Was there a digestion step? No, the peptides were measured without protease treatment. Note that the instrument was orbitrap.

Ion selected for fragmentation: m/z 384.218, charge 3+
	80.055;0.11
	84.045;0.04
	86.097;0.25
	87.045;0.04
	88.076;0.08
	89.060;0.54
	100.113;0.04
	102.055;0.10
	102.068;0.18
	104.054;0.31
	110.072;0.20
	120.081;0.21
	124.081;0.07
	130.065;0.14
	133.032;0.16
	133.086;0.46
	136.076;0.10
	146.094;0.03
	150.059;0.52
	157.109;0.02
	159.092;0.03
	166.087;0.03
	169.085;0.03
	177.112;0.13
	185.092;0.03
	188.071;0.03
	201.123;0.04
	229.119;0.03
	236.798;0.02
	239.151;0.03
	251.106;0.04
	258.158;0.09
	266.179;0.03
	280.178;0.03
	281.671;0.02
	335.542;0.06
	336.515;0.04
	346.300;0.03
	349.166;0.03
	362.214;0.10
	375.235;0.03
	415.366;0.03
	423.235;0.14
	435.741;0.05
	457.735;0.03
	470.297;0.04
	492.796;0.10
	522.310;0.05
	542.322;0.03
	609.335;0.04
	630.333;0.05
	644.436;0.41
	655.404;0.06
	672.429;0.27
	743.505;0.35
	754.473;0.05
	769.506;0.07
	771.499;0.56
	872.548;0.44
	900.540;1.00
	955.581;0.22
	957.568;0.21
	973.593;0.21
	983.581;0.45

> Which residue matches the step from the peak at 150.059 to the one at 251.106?
Here the gap is 101.047, a match for threonine (T) with its residue mass of 101.048.

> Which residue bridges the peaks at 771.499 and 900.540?
The spacing of 129.041 matches glutamate (E), whose residue mass is 129.043.

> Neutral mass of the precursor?
1149.632 Da, found by subtracting 1.00728 from the m/z and multiplying the difference by 3.

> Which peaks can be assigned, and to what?
y1+ (150.059); y2+ (251.106); b2++ (157.109); b4++ (280.178); b5+ (672.429); b6+ (771.499); b7+ (900.540); b4-NH3+ (542.322); b5-NH3+ (655.404); b6-NH3+ (754.473); b8-H2O+ (983.581); a5+ (644.436); a6+ (743.505); a7+ (872.548); internal-VE-CO (201.123); internal-VE (229.119); E-H2O immonium (84.045); L/I immonium (86.097); E immonium (102.055); M immonium (104.054); F immonium (120.081)

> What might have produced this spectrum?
{"RRVFIVETM": 0.99}